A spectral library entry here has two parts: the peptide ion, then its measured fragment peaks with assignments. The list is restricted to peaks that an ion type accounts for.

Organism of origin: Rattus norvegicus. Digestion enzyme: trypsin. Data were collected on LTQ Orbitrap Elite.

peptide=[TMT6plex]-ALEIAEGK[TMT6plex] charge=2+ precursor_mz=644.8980
230.170 = 100% "intact tag"
273.212 = 9% "a1"
301.207 = 12% "b1"
376.275 = 19% "y1"
414.292 = 8% "b2"
433.297 = 13% "y2"
515.343 = 4% "a3"
543.333 = 15% "b3"
562.339 = 6% "y3"
633.377 = 7% "y4"
635.893 = 4% "precursor-H2O^2"
656.421 = 7% "b4"
727.463 = 5% "b5"
746.473 = 4% "y5"
856.508 = 3% "b6"
875.516 = 4% "y6"
988.606 = 4% "y7"
Confidence: secure, 99%

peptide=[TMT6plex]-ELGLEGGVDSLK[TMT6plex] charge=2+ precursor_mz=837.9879
230.170 = 100% "intact tag"
331.218 = 22% "a1"
359.213 = 68% "b1"
376.276 = 56% "y1"
444.304 = 9% "a2"
472.297 = 22% "b2"
489.363 = 9% "y2"
529.318 = 31% "b3"
576.392 = 61% "y3"
614.408 = 20% "a4"
642.403 = 22% "b4"
691.426 = 12% "y4"
771.445 = 26% "b5"
790.502 = 7% "y5"
828.481 = 7% "b6"
828.993 = 13% "precursor-H2O^2"
847.521 = 8% "y6"
885.497 = 11% "b7"
904.532 = 28% "y7"
1033.577 = 18% "y8"
1099.585 = 33% "b9"
1146.678 = 7% "y9"
1186.639 = 6% "b10"
1316.789 = 7% "y11"
1317.795 = 10% "y11 iso1"
Confidence: secure, 99%

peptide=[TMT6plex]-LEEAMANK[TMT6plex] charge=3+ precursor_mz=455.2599
102.055 = 11% "Imm-E"
104.053 = 60% "Imm-M"
230.170 = 62% "intact tag"
315.259 = 8% "a1"
343.254 = 17% "b1"
376.275 = 63% "y1"
444.302 = 11% "a2"
472.297 = 43% "b2"
490.319 = 59% "y2"
544.327 = 9% "y3-NH3"
561.356 = 64% "y3"
573.344 = 19% "a3"
601.340 = 99% "b3"
644.382 = 25% "a4"
672.376 = 100% "b4"
803.417 = 21% "b5"
Confidence: secure, 99%